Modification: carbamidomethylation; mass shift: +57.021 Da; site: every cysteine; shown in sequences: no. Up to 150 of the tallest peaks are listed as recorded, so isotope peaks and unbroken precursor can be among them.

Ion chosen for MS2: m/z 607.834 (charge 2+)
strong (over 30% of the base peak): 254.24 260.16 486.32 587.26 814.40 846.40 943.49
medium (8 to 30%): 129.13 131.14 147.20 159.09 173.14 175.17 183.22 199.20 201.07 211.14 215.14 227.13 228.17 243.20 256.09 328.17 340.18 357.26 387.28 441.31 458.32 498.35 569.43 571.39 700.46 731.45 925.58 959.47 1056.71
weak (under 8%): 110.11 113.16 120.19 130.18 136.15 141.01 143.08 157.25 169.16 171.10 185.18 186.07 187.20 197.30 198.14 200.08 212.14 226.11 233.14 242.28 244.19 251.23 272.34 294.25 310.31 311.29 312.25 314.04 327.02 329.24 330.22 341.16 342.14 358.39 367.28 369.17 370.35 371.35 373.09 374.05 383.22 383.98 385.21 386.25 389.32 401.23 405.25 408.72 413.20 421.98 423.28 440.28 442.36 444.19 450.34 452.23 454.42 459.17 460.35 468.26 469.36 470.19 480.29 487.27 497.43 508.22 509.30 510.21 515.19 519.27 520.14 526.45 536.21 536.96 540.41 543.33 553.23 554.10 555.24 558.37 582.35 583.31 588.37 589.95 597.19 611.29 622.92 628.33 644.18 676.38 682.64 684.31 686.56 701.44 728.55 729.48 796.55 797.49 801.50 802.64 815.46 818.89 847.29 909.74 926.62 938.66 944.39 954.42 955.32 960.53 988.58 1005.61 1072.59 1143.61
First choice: ASLENLTPELK
Estimated confidence: 99%
Mods: none; Formula: C53H91N13O19; Bond coverage: 10 of 10; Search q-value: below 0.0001; Order not fixed by the main ion series: none
Ion assignments:
- y1-H2O, 129.13
- a2, 131.14
- b2-H2O, 141.01
- y1, 147.20
- b2, 159.09
- y2-NH3, 243.20
- b3-H2O, 254.24
- y2, 260.16
- b4-H2O, 383.22
- y3, 389.32
- b4, 401.23
- y4, 486.32
- b5-NH3, 498.35
- b5, 515.19
- y5-H2O, 569.43
- y5, 587.26
- y5+i, 588.37
- b6-NH3, 611.29
- b6, 628.33
- y6, 700.46
- y7, 814.40
- y7+i, 815.46
- y8-H2O, 925.58
- y8-H2O+i, 926.62
- y8, 943.49
- y8+i, 944.39
- y9, 1056.71
- y10, 1143.61

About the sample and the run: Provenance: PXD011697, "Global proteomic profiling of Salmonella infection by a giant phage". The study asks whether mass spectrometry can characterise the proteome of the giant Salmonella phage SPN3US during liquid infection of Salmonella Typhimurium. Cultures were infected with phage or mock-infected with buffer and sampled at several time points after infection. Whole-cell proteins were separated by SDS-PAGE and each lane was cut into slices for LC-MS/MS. Sample details: organism: Salmonella enterica serovar Typhimurium; material: cells; medium: M9CA medium with glucose. Digestion protease: trypsin. The data come from Orbitrap Fusion Lumos. Fragment tolerance: 0.5 m/z.